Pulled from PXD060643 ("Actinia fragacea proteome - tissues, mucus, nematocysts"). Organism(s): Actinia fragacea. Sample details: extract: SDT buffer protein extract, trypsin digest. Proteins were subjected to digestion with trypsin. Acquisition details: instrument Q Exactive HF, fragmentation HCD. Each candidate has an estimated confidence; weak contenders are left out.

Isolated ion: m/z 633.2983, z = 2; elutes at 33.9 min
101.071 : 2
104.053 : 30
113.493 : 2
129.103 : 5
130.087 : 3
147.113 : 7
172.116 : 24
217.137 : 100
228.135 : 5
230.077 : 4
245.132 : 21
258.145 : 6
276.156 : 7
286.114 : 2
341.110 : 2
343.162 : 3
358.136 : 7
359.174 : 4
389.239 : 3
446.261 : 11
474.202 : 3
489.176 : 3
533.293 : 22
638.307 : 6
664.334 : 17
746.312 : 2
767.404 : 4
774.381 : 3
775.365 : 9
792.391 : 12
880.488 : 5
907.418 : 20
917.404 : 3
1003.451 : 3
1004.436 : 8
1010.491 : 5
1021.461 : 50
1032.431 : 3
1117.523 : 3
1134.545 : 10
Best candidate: MLNDQMSGLEK [confident, 99%]
Molecular formula: C51H88N14O19S2; Precursor error: +2.3 ppm; Intensity explained: 87%; Bond coverage: 10 of 10; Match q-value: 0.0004; Observed mass: 1264.582 Da; Residues the ladder does not order: none
Assigned peaks:
a2 217.137
y9 1021.461
imm. M 104.053
y5 533.293
b2 245.132
y8 907.418
y6 664.334
y7 792.391
y4 446.261
y10 1134.545
y7-NH3 775.365
y9-NH3 1004.436
y2 276.156
y1 147.113
internal-NDQ 358.136
y2-H2O 258.145
y1-H2O 129.103
internal-LN 228.135
b3 359.174
internal-ND 230.077
y3 389.239
y1-NH3 130.087
y10-NH3 1117.523
internal-LND 343.162
b4 474.202
y7-H2O 774.381
y9-H2O 1003.451
internal-NDQM 489.176
imm. Q 101.071